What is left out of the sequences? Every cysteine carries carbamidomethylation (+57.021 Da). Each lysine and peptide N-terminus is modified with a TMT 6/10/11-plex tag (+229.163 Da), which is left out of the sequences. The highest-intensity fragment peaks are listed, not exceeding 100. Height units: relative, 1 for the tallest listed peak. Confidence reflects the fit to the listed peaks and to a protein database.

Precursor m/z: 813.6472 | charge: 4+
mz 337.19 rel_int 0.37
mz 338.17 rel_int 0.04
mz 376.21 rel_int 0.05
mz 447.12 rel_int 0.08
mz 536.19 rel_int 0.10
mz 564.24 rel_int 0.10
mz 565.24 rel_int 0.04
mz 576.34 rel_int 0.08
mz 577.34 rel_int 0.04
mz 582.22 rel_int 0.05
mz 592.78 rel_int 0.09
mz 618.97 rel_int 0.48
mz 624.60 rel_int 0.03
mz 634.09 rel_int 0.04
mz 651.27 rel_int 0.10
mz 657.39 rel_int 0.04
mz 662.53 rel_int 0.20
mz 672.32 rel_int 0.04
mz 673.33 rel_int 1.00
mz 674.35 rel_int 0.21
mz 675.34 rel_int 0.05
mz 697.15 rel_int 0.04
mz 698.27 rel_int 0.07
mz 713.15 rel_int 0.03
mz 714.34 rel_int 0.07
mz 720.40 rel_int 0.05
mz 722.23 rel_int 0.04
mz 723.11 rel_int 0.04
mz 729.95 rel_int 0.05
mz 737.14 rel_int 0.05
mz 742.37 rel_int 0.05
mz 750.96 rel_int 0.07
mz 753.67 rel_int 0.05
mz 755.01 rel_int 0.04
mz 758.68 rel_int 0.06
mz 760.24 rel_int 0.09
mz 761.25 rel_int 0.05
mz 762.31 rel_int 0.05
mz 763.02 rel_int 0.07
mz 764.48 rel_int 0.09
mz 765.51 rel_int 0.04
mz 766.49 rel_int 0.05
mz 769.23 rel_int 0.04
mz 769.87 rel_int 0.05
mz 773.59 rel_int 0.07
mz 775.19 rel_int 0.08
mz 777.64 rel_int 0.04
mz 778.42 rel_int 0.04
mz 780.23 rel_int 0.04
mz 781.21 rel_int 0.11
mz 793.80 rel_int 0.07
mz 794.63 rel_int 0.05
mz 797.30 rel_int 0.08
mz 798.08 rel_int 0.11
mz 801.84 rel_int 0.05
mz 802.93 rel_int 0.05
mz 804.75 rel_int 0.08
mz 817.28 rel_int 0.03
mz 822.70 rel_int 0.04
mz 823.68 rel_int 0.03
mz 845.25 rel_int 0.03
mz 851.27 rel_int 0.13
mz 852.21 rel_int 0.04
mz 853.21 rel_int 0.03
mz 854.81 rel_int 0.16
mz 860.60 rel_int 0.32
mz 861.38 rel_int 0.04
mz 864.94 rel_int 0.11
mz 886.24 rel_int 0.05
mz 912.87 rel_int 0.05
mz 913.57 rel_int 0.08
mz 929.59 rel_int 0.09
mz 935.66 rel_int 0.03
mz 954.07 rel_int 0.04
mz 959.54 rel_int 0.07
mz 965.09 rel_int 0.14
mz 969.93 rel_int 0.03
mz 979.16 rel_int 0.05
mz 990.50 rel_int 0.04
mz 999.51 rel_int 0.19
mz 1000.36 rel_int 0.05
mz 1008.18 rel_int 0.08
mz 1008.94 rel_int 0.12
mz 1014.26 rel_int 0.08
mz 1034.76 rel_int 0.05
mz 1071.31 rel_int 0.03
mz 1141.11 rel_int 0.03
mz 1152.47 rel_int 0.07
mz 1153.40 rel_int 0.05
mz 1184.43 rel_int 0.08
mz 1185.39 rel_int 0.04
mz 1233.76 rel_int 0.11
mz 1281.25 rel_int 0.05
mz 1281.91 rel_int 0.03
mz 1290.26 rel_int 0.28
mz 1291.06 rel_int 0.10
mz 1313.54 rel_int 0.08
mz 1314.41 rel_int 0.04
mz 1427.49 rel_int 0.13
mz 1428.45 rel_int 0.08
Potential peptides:
- M[Oxidation]DS[Phospho]NIQGIENPGFEASPPAQGIPEAK, secure, 99%
Modified residues: oxidation on M1 and phosphorylation on S3; Formula: C132[13C]8H222N33[15N]2O49PS; Calculated monoisotopic mass: 3250.5623 Da; Precursor mass error: -0.8 ppm; Explained intensity: 49%; Backbone bonds with an ion: 13 of 25; Protein match: V-type immunoglobulin domain-containing suppressor of T-cell activation (VSIR, Q9H7M9); Stretches of unproven order: M1-I5, P11-E14, P17-G21, E24-A25
Peak assignments: 673.33: y(4) | 618.97: y(10)^2 | 337.19: y(4)^2 | 1290.26: b(22)^2 | 674.35: y(4) M+1 | 662.53: y(11)^2 | 999.51: b(16)-H2O^2 | 965.09: b(15)^2 | 1427.49: b(10) | 864.94: b(13)^2 or y(15)^2 | 1233.76: b(21)^2 | 536.19: b(7)^2 | 592.78: b(8)^2 | 929.59: b(14)^2 | 1014.26: b(6) | 1428.45: b(10) M+1 | 1008.18: b(17)-H3PO4^2 | 576.34: y(3) | 1184.43: b(8) | 1313.54: b(9) | 886.24: b(5) | 376.21: y(1) | 1034.76: y(18)^2 | 1314.41: b(9) M+1 | 577.34: y(3) M+1 | 1185.39: b(8) M+1 | 1071.31: b(7)

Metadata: The material is from Homo sapiens. The sample: material: liver biopsy; clinical group: chronic hepatitis C virus infection; treatment: before and after direct-acting antiviral therapy mixed in TMT plex. For these measurements the instrument was Orbitrap Fusion. Fragment masses are of low resolution, good to about 0.5 m/z.